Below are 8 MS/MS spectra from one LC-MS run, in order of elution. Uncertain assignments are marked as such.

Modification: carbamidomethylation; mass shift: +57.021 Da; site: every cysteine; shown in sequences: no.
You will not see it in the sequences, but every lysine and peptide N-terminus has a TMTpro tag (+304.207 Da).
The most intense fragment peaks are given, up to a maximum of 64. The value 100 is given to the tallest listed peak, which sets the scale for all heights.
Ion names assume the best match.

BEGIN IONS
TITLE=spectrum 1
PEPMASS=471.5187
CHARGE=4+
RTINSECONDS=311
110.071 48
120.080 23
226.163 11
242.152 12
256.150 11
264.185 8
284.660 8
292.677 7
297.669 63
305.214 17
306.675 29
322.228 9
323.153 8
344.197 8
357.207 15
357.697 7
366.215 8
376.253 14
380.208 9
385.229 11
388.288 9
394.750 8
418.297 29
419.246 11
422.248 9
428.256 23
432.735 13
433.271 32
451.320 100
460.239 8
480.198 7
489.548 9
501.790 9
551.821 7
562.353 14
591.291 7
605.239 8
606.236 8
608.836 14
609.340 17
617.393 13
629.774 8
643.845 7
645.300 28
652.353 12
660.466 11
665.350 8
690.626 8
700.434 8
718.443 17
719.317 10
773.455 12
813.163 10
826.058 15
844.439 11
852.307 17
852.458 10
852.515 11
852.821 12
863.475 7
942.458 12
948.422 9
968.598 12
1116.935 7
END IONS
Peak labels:
  451.320 y1
  226.163 y1^2+
  376.253 b1
  433.271 b2
  617.393 b4
  718.443 b5
  428.256 b6^2+
  501.790 b7^2+
  608.836 b9^2+
  652.353 b10^2+
  562.353 y2-H2O
  863.475 y5-H2O
  432.735 y5-NH3^2+
  700.434 b5-H2O
  419.246 b6-H2O^2+
  242.152 int GIA
  110.071 imm. H
  120.080 imm. F
  305.214 tag ion
  609.340 b9^2+ M+1
Sequence: AGIATHFVDSEK
Confidence in the match: 99%
Backbone bonds with an ion: 9 of 11
Precursor neutral mass: 1882.046 Da
Stretches of unproven order: I3-A4, V8-D9

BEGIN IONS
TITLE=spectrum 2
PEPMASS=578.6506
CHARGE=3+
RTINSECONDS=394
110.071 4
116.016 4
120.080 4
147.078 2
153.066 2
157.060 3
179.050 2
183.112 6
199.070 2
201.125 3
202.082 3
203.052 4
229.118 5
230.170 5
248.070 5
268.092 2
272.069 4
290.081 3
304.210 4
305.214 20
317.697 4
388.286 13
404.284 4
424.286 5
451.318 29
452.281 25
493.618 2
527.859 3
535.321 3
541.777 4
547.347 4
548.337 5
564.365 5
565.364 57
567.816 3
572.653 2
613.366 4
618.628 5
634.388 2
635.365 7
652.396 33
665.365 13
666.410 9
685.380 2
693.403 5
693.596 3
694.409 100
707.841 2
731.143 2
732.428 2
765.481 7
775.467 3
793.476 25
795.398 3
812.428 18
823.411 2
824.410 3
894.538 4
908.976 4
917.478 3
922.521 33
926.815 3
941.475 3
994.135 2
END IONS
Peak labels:
  451.318 y1
  565.364 y2
  541.777 y7^2+
  404.284 b1
  652.396 b3
  548.337 y2-NH3
  634.388 b3-H2O
  572.653 precursor-H2O^3+
  120.080 imm. F
  305.214 tag ion
Sequence: VTFDAEAMNK
Confidence in the match: 90%
Backbone bonds with an ion: 4 of 9
Precursor neutral mass: 1732.930 Da
Stretches of unproven order: T2-F3, D4-M8

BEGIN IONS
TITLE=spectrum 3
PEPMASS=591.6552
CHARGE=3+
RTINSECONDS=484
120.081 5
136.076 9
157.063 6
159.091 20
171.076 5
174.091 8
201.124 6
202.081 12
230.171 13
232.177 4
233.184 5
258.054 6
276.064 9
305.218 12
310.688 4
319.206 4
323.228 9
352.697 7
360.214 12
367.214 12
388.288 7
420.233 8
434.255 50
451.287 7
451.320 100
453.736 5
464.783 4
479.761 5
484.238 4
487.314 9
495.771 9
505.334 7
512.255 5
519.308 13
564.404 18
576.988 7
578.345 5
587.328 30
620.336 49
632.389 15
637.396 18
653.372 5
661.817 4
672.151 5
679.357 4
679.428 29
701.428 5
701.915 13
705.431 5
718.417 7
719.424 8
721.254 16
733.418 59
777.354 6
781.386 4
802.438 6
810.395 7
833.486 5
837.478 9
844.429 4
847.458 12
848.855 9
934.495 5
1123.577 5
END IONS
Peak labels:
  451.320 y1
  564.404 y2
  679.428 y3
  420.233 y4^2+
  434.255 b1
  620.336 b2
  733.418 b3
  847.458 b4
  934.495 b5
  512.255 y6-NH3^2+
  705.431 a3
  202.081 int NS
  276.064 int CD
  159.091 imm. W
Sequence: EWLNSCDLK
Confidence in the match: 99%
Backbone bonds with an ion: 8 of 8
Precursor neutral mass: 1771.944 Da
Stretches of unproven order: none

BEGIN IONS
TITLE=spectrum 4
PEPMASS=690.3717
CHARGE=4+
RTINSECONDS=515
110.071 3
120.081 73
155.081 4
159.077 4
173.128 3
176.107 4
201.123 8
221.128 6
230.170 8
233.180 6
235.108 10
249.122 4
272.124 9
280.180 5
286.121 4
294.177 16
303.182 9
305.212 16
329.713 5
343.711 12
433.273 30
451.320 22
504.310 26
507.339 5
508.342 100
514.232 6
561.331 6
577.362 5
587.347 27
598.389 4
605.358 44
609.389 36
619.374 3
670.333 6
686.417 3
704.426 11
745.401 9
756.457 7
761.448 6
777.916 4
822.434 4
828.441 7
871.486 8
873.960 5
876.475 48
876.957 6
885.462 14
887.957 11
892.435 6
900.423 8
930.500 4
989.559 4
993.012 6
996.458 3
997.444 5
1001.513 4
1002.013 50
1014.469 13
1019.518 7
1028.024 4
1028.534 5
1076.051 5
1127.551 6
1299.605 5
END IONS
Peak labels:
  451.320 y1
  508.342 y2
  609.389 y3
  756.457 y4
  871.486 y5
  777.916 y11^2+
  828.441 y12^2+
  885.462 y13^2+
  1028.024 y16^2+
  433.273 b1
  504.310 b2
  605.358 b3
  704.426 b4
  761.448 b5
  876.475 b6
  989.559 b7
  745.401 b11^2+
  822.434 b13^2+
  887.957 b14^2+
  1002.013 b16^2+
  876.957 y13-NH3^2+
  1019.518 y16-NH3^2+
  587.347 b3-H2O
  686.417 b4-H2O
  993.012 b16-H2O^2+
  577.362 a3
  155.081 int PG
  159.077 int TG
  173.128 int TV-CO
  201.123 int TV
  221.128 int FT-CO
  249.122 int FT
  272.124 int VGD
  286.121 int PGM
  514.232 int PGMLD
  120.081 imm. F
  305.212 tag ion
  1028.534 y16^2+ M+1
Sequence: QATVGDINTERPGMLDFTGK
Confidence in the match: 99%
Backbone bonds with an ion: 17 of 19
Precursor neutral mass: 2757.458 Da
Stretches of unproven order: E10-R11, P12-G13

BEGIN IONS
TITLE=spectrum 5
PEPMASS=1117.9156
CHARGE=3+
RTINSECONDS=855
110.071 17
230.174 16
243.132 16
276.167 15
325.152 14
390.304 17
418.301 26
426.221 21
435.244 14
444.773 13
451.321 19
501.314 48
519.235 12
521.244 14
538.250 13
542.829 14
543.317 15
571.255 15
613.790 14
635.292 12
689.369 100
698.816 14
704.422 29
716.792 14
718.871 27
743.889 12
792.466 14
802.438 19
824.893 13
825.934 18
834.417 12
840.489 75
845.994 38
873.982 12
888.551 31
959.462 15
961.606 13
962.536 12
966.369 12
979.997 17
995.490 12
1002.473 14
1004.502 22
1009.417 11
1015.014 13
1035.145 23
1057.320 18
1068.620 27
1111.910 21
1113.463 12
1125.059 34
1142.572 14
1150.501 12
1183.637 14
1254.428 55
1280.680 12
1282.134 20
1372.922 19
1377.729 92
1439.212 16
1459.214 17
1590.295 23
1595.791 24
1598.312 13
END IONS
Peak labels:
  501.314 y4
  840.489 y7
  1068.620 y9
  1183.637 y10
  1280.680 y11
  1377.729 y12
  689.369 y12^2+
  1015.014 y18^2+
  1439.212 y26^2+
  418.301 b1
  704.422 b5
  888.551 b7
  1142.572 b19^2+
  1459.214 y27-NH3^2+
  390.304 a1
  1111.910 precursor-H2O^3+
  538.250 int PPDLD
  110.071 imm. H
Sequence: LGGTALAQCFSQLGEHPPDLDLPENLVR
Confidence in the match: 90%
Backbone bonds with an ion: 11 of 27
Precursor neutral mass: 3350.725 Da
Stretches of unproven order: G3-A5, L6-A7, Q8-F10, S11-H16, L20-D21, L22-E24, N25-R28

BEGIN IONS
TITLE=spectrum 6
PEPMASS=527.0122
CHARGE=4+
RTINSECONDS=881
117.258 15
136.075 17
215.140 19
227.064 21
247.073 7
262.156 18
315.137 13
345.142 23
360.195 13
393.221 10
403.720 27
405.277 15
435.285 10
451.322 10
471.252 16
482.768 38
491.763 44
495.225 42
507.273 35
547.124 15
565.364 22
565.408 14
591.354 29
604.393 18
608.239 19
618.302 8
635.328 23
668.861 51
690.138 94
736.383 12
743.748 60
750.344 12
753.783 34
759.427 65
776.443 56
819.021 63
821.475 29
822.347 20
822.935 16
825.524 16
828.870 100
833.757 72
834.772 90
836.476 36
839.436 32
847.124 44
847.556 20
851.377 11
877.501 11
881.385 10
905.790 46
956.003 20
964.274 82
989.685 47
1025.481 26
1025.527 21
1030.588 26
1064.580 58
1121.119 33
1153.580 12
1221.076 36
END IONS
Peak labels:
  393.221 y3
  635.328 y5
  881.385 y7
  507.273 b2
  618.302 y5-NH3
  136.075 imm. Y
Sequence: SDYAQLLEDMQNAFR
Confidence in the match: 90%
Backbone bonds with an ion: 4 of 14
Precursor neutral mass: 2104.020 Da
Stretches of unproven order: S1-D2, Y3-E8, D9-M10, Q11-N12, A13-R15

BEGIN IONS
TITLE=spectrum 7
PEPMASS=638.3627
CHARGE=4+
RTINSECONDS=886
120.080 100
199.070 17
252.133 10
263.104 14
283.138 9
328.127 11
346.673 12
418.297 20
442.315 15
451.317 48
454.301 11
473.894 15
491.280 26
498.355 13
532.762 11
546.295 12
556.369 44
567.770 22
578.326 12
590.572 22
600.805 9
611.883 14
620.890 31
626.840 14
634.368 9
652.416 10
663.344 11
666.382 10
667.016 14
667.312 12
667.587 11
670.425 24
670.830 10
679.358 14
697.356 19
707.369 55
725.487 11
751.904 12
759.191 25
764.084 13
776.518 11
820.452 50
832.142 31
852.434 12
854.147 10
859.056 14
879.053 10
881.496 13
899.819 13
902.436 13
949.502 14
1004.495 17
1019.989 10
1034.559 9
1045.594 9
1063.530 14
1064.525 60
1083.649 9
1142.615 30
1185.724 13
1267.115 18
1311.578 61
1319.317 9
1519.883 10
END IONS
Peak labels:
  451.317 y1
  442.315 y2^2+
  556.369 y4^2+
  620.890 y5^2+
  670.425 y6^2+
  418.297 b1
  578.326 b2
  707.369 b3
  820.452 b4
  949.502 b5
  1064.525 b6
  611.883 y5-H2O^2+
  120.080 imm. F
Sequence: LCELEDFVEDLKK
Confidence in the match: 99%
Backbone bonds with an ion: 11 of 12
Precursor neutral mass: 2549.422 Da
Stretches of unproven order: D10-L11

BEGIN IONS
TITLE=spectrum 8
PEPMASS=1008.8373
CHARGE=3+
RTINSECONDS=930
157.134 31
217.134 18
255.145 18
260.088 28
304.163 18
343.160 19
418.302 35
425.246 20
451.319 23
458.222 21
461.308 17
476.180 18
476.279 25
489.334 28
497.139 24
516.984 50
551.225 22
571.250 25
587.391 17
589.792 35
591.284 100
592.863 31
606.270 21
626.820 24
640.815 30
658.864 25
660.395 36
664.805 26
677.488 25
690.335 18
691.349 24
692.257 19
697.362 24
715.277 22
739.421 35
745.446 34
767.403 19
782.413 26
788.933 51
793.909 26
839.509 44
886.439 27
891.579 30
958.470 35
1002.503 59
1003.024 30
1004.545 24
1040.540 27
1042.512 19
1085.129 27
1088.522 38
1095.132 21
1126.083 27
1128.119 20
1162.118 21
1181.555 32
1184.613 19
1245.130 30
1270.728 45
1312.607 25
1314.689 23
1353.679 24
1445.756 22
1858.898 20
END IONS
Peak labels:
  451.319 y1
  1040.540 y7
  660.395 b3
  1181.555 b7
Sequence: NLQTCMEVLEALYDGSLGDCK
Confidence in the match: 60%
Precursor neutral mass: 3023.490 Da

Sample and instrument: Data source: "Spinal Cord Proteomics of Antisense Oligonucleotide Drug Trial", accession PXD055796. Origin (species): Homo sapiens. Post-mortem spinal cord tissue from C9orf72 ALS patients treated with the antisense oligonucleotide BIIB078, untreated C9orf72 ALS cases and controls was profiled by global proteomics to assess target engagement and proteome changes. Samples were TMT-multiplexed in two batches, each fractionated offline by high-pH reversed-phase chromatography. Digest: trypsin. The instrument in this experiment was Orbitrap Astral; ions were fragmented by HCD.